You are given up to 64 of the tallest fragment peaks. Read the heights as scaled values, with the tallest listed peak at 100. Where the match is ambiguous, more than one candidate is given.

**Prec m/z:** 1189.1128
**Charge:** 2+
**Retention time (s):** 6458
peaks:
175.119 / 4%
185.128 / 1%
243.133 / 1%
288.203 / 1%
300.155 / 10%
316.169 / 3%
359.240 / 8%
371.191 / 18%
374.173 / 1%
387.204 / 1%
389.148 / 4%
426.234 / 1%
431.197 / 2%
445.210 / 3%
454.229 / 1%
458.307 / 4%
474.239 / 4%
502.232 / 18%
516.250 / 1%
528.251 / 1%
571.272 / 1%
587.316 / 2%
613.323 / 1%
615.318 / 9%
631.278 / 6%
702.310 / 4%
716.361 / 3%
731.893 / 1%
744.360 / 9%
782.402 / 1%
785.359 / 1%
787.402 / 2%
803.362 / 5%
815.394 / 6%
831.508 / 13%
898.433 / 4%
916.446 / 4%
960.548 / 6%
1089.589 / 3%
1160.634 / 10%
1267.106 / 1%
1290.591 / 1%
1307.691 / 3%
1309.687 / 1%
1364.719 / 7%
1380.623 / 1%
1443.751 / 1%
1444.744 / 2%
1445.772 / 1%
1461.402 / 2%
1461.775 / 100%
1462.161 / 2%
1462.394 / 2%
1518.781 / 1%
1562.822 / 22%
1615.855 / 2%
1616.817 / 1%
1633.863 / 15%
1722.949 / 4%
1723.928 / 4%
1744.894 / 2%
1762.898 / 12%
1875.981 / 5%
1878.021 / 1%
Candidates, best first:
  DAIAMLEATPGFAEEPYLVALR	0.99
Mods: none | Explained intensity: 85% | Cleavages seen: 17 of 21 | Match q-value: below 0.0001 | Protein match: Tetratricopeptide TPR_2 repeat protein (Pden_0424, A1AZ44) | Protein positions: 280-301 | Measured neutral mass: 2376.211 Da
Fragment annotation: y13 at 1461.775, y14 at 1562.822, b5 at 502.232, b4 at 371.191, y15 at 1633.863, y7 at 831.508, y16 at 1762.898, b3 at 300.155, y10 at 1160.634, b7 at 744.360, b6 at 615.318, y3 at 359.240, y12 at 1364.719, b8 at 815.394, y8 at 960.548, y17 at 1875.981, b9-H2O at 898.433, y1 at 175.119, y4 at 458.307, a5 at 474.239, b9 at 916.446, y9 at 1089.589, internal AMLE at 445.210, a7 at 716.361, internal IAM at 316.169, y11 at 1307.691, y16-H2O at 1744.894, y15-H2O at 1615.855, y13-NH3 at 1444.744, a8 at 787.402, y2 at 288.203, internal MLE at 374.173, internal AI at 185.128, internal AIAM at 387.204, y13-H2O at 1443.751, y15-NH3 at 1616.817, internal LE at 243.133

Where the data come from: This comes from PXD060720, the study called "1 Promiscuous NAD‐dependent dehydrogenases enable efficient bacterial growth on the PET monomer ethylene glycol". This sample is of Paracoccus denitrificans SD1 origin. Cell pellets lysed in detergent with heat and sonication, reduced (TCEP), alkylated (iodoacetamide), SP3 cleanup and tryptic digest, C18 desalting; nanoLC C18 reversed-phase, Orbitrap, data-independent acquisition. Experimental condition: material: cells. The protein sample was treated with trypsin for digestion. For these measurements the instrument was Orbitrap Exploris 480 and fragmentation was done by HCD.